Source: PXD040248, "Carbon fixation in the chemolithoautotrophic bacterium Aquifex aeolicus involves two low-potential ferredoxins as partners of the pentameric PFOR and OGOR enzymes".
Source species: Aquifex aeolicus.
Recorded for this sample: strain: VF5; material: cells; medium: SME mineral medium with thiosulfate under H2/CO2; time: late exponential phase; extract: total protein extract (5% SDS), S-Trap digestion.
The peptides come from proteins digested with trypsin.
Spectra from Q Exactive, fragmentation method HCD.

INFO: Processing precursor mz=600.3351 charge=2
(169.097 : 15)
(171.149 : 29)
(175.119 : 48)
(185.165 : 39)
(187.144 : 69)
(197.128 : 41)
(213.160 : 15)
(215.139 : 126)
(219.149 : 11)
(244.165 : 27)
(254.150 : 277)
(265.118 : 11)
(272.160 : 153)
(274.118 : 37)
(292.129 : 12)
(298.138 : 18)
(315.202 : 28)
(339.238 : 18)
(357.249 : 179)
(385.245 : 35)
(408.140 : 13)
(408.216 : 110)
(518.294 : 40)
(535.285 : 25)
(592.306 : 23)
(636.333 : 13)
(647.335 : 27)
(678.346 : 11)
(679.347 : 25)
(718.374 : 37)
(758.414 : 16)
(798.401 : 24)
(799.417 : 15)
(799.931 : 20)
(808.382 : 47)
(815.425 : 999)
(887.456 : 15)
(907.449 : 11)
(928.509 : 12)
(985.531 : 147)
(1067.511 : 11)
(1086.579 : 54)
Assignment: ITGIPAETIER (confidence 99%)
Mods: none; Chemical formula: C52H90N14O18; Monoisotopic mass: 1198.6558 Da; Mass error: -0.1 ppm; Matched intensity: 85%; Cleavages seen: 8 of 10; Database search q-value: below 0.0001; Protein: DMSO reductase chain A (dmsA, O67280); Protein's organism: Aquifex aeolicus; Residues whose order the peaks leave open: T8-E10
Annotation: y7 815.425; b3-H2O 254.150; a4 357.249; b3 272.160; y9 985.531; b2 215.139; y7²⁺ 408.216; a2 187.144; y10 1086.579; y1 175.119; b2-H2O 197.128; y4 518.294; y6 718.374; b4 385.245; a3 244.165; y5 647.335; y10-NH3²⁺ 535.285; y7-NH3 798.401; internal PAE 298.138; internal PA 169.097; y8 928.509